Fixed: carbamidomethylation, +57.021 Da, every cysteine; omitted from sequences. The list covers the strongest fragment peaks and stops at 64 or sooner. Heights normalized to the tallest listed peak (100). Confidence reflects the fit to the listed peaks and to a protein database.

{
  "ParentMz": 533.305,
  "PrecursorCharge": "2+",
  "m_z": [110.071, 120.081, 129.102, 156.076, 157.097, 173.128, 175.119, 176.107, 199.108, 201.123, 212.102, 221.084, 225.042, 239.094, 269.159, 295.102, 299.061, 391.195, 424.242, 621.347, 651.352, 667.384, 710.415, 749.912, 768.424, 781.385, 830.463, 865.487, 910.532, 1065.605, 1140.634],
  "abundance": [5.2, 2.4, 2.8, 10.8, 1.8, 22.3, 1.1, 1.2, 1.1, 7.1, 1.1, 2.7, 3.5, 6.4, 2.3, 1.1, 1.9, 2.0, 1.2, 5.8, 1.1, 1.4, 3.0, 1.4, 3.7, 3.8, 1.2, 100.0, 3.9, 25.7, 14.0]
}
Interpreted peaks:
667.384  y5
768.424  y6 +T
865.487  y7 +P
201.123  b2 +SI
129.102  y1-H2O
424.242  y7-H2O(2+)
173.128  a2
1065.605  p
199.108  internal PT
120.081  F immonium
Peptide: SIPTIM[Oxidation]IFK (confidence 90%)
Monoisotopic mass: 1064.5940 Da
Share of listed intensity explained: 69%
Backbone bonds with an ion: 3 of 8
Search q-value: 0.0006
Precursor neutral mass: 1064.595 Da

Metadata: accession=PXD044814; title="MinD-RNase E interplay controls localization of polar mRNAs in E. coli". Taxonomy: Escherichia coli. Sample conditions: strain: chi1488 (minicell-producing); material: minicells (cell poles); extract: anti-GFP pull-down of MS2-GFP-bound RNA, on-bead tryptic digest. For digestion, trypsin was used. The peptides were measured on Q Exactive Plus. Multiply charged fragments may be listed at their singly charged m/z, since the data were charge-deconvoluted.